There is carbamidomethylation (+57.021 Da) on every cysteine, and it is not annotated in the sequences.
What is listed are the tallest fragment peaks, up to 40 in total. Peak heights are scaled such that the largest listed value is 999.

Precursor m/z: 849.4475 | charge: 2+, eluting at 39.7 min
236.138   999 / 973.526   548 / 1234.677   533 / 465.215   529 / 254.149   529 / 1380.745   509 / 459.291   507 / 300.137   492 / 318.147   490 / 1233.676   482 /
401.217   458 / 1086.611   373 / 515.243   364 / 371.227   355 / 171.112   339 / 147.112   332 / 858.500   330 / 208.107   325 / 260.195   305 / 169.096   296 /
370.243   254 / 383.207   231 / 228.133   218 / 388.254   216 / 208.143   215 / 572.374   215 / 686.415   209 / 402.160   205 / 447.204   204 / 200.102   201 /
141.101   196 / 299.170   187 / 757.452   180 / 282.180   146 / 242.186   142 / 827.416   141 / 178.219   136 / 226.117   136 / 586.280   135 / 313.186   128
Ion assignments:
| m/z | ion |
|---|---|
| 147.112 | y1 +K |
| 260.195 | y2 +I |
| 388.254 | y3 +Q |
| 459.291 | y4 +A |
| 572.374 | y5 +L |
| 686.415 | y6 +N |
| 757.452 | y7 +A |
| 858.500 | y8 +T |
| 973.526 | y9 +D |
| 1086.611 | y10 +I |
| 1233.676 | y11 +F |
| 1380.745 | y12 +F |
| 318.147 | b2 +[Acetyl]-M[Oxidation]K |
| 465.215 | b3 +F |
| 242.186 | y2-18 |
| 370.243 | y3-18 |
| 371.227 | y3-17 |
| 254.149 | b2-64 |
| 300.137 | b2-18 |
| 401.217 | b3-64 |
| 447.204 | b3-18 |
| 200.102 | int AQ |
| 228.133 | int NL |
| 299.170 | int ANL |
| 313.186 | int LAQ |
| 402.160 | int DTAN |
| 1234.677 | y11 isotope |
Leading candidate: [Acetyl]-M[Oxidation]KFFIDTANLAQIK (0.95)
Modifications: acetylation on the N-terminus and oxidation on M1
Formula: C78H124N18O22S
Calculated monoisotopic mass: 1696.8858 Da
Explained intensity: 71%
Protein match: Probable transaldolase (tal, A5FB46)
Position in protein: 1-14
Protein's organism: Flavobacterium johnsoniae
Measured neutral mass: 1696.880 Da
Residues whose order the peaks leave open: M1-K2

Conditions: The sample derives from Flavobacterium johnsoniae UW101. Sample details: strain: UW101; material: soluble fraction; extract: SDS-PAGE gel bands, trypsin digest. The peptides result from digestion with trypsin. Instrument = Orbitrap Fusion Lumos.